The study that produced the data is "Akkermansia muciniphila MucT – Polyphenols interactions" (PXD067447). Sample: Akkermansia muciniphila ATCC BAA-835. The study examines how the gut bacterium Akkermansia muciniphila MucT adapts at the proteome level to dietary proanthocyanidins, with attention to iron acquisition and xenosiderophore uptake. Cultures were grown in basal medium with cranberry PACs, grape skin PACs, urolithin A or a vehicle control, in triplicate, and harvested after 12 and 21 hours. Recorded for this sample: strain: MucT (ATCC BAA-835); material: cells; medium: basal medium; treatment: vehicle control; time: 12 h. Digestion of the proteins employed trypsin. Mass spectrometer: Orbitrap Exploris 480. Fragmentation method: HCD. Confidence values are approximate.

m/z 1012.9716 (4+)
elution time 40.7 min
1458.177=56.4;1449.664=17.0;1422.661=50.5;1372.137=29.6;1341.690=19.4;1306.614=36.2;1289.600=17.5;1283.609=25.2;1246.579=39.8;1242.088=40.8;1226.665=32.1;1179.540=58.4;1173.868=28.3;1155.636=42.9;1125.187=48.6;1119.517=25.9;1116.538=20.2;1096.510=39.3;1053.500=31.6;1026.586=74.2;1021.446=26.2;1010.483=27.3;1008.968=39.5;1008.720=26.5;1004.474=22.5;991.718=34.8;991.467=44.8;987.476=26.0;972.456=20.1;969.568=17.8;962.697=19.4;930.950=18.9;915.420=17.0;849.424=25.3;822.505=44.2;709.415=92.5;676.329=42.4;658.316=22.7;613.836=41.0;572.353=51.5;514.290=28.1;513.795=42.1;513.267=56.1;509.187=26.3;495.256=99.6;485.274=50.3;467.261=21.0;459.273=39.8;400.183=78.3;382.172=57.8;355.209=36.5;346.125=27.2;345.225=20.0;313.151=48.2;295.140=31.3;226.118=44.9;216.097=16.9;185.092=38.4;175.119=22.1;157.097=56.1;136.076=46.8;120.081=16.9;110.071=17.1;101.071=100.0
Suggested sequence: SPQSLYSEEIATMEGGHEELYNQNDAEGFIHLNGLR, very strong
Modifications: none
Calculated mass: 4047.8545 Da
Share of listed intensity explained: 80%
Cleavages seen: 23 of 35
Species: Akkermansia muciniphila
Observed mass: 4047.857 Da
Residues whose order the peaks leave open: S1-P2, S7-E9, M13-E14, G15-H17, E18-L20, N22-N24, F29-I30, G34-L35
Peak annotations:
101.071 imm Q
495.256 b5-H2O+
709.415 y6+
400.183 b4+
1026.586 y9+
1179.540 y31+++
382.172 b4-H2O+
1458.177 y26++
157.097 a2+
513.267 b5+
572.353 y5+
1422.661 y25++
485.274 a5+
1125.187 y30+++
313.151 b3+
136.076 imm Y
226.118 int PQ
1155.636 y10+
676.329 b6+
513.795 y9++
613.836 y11++
1242.088 y22++
459.273 y4+
1008.968 parent-NH3++++ 13C
185.092 b2+
355.209 y6++
1306.614 b12+
1226.665 y11+
295.140 b3-H2O+
1372.137 y24++
346.125 int SEE
1008.720 parent-NH3++++
509.187 int YSEE
1021.446 b9+
849.424 y15++
658.316 b6-H2O+
175.119 y1+
1116.538 y19++
972.456 y26+++
345.225 y3+
1341.690 y12+
930.950 y16++
969.568 y8+
1289.600 b12-NH3+
110.071 imm H
1449.664 y26-NH3++
120.081 imm F
216.097 int QS